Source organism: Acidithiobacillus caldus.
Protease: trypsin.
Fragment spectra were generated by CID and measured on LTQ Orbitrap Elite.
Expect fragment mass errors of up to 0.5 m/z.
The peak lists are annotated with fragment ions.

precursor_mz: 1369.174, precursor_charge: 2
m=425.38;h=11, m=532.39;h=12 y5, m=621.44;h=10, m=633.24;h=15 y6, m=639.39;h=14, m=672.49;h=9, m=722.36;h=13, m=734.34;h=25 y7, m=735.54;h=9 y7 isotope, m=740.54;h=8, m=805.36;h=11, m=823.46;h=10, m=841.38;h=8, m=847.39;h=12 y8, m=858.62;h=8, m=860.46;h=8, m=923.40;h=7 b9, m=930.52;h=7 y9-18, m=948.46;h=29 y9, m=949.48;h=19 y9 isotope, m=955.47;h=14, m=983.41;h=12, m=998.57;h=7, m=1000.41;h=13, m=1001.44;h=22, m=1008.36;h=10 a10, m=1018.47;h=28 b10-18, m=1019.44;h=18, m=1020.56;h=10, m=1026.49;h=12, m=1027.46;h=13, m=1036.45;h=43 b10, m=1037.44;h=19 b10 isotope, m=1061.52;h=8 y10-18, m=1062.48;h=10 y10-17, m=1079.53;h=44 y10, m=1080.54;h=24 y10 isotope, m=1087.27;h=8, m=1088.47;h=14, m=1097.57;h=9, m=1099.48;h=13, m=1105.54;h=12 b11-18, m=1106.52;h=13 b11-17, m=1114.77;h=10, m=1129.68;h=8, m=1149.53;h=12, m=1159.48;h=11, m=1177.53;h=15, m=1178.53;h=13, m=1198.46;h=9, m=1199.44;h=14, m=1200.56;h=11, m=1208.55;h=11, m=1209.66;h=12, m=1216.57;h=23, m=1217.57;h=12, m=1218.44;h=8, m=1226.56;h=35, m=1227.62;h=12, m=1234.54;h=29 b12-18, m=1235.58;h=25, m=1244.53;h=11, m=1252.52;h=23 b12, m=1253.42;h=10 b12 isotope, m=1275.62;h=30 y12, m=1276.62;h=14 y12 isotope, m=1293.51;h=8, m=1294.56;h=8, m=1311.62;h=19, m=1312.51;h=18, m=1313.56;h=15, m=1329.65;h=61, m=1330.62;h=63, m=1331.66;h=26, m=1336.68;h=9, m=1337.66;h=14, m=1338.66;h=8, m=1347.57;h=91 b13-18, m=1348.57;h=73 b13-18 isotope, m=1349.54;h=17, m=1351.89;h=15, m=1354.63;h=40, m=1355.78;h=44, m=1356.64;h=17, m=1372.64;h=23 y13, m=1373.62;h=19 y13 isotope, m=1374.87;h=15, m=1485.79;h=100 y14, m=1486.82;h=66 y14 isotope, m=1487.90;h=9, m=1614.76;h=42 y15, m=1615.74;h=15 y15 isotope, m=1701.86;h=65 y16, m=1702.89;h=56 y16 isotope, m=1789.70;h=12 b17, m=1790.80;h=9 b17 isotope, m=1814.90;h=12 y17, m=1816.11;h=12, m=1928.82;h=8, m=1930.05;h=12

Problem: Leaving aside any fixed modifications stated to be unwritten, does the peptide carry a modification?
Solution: No modification to report.

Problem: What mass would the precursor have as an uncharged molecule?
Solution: Using (m/z − 1.00728) × 2, the mass is 2736.333 Da.

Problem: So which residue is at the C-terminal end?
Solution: That is lysine (K).

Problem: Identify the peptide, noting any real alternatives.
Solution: STATESMTNLSELPPVMTLTTNAAEK (very strong, 99%)

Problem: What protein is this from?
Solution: Iron-sulfur cluster insertion protein ErpA (BAE27_09830, A0A1E7YLU4), residues 2 to 27.